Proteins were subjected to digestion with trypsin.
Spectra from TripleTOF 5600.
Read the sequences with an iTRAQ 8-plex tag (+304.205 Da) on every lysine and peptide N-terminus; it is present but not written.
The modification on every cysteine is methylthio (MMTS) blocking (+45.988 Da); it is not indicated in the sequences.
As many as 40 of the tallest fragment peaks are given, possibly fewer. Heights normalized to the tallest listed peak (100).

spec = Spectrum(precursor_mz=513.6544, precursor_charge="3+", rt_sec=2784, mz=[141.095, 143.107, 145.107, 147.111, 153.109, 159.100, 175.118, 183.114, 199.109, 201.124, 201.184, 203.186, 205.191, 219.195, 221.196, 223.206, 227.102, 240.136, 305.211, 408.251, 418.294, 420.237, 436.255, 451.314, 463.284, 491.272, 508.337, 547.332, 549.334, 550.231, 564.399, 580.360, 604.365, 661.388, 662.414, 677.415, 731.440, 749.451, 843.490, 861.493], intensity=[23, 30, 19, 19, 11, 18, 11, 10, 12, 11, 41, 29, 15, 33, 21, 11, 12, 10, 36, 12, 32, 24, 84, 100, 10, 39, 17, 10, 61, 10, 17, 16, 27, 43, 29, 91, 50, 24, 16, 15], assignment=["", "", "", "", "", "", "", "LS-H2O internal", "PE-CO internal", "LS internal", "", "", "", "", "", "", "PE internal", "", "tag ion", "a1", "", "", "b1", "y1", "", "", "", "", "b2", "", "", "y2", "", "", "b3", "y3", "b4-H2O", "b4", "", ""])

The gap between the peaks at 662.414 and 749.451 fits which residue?
The observed gap, 87.037, agrees with the residue mass of serine (S), 87.032.

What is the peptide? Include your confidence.
1. MLLSLPEK [firm, 99%]